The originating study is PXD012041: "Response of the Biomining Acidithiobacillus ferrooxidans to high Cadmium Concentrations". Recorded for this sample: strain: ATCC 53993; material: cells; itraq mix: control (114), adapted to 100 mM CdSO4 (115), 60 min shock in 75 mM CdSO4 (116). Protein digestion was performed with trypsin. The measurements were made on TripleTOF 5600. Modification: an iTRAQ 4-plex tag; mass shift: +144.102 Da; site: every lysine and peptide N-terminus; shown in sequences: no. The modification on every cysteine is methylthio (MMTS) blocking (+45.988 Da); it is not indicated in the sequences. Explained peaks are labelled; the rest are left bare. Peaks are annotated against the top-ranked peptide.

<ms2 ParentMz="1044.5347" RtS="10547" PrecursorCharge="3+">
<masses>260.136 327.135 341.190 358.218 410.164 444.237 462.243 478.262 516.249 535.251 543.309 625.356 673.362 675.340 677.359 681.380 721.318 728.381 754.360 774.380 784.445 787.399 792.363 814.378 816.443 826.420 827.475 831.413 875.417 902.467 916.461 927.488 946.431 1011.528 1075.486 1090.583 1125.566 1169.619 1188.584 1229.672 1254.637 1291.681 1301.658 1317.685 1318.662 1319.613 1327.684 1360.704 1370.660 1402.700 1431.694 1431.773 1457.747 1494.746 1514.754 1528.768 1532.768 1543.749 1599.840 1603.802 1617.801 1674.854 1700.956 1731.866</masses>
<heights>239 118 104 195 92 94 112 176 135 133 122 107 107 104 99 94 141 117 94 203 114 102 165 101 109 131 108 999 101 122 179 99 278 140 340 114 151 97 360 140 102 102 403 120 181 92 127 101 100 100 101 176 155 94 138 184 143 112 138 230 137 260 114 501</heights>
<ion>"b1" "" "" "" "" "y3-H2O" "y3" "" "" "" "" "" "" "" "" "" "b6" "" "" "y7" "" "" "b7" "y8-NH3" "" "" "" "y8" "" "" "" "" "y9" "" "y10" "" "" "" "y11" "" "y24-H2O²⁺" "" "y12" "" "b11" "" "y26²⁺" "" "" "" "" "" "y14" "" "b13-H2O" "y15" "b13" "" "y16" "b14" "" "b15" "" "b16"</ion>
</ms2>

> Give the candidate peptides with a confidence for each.
1) DFAGADAIRQELTAAGVILEDGPGGTTWR 99%

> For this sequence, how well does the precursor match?
The theoretical value, m/z 1044.5341, yields a relative error of +0.6 ppm.

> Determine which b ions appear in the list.
b1, b6, b7, b11, b13, b14, b15 and b16.

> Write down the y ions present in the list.
y3, y7, y8, y9, y10, y11, y12, y14, y15, y16 and y26.